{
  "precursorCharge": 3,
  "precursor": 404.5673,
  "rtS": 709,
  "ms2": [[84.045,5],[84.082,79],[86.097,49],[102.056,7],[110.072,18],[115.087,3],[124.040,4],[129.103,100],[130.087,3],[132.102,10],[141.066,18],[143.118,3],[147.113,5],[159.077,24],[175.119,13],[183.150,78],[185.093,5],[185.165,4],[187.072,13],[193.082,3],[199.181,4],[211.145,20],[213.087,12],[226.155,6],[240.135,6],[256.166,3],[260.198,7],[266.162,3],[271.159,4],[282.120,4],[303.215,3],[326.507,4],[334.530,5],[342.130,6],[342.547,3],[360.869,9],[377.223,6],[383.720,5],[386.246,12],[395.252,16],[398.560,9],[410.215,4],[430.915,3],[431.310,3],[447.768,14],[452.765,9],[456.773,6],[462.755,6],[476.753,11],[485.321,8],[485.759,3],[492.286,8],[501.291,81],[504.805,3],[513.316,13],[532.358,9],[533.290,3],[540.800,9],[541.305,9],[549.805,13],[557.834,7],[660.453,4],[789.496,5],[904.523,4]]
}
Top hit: GELRSKSGHKL (very strong, 99%)
Molecular formula: C51H90N18O16; Theoretical neutral mass: 1210.6782 Da; Error: +1.5 ppm; Share of listed intensity explained: 37%; Cleavages seen: 5 of 10; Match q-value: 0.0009; Residues the ladder does not order: G1-E2, R4-K6, S7-H9
Peak annotations: 84.082 Imm-K-NH3; 86.097 Imm-L/I; 159.077 a2; 110.072 Imm-H; 447.768 y8-H2O++; 187.072 b2; 513.316 y9++; 476.753 b9++; 132.102 y1; 398.560 prec-H2O+++; 541.305 y5; 540.800 b10++; 485.321 int(LRSK); 260.198 y2; 102.056 Imm-E; 456.773 y8++; 84.045 Imm-E-H2O; 271.159 y5++; 410.215 int(KSGH); 282.120 int(SGH); 342.547 y9+++; 504.805 y9-NH3++

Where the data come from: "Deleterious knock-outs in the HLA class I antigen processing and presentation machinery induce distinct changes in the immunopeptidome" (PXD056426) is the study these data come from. Derived from Homo sapiens. The study examines how knocking out single genes of the HLA class I antigen processing and presentation machinery (B2M, TAP1, TAP2, TAPBP, IRF2, PDIA3, ERAP1, GANAB, SPPL3, CANX, CALR) in isogenic HAP1 cells changes the presented immunopeptidome compared with wild type cells. Three biological replicates per clone were immunoprecipitated for HLA-I peptides and measured by DDA and DIA, alongside shotgun proteomics. Experimental condition: strain: HAP1; material: cultured cells; extract: HLA class I immunopeptides (W6/32 immunoprecipitation). Digestion protocol: none (no protease). Fragmentation was carried out by HCD, with Q Exactive HF as the instrument.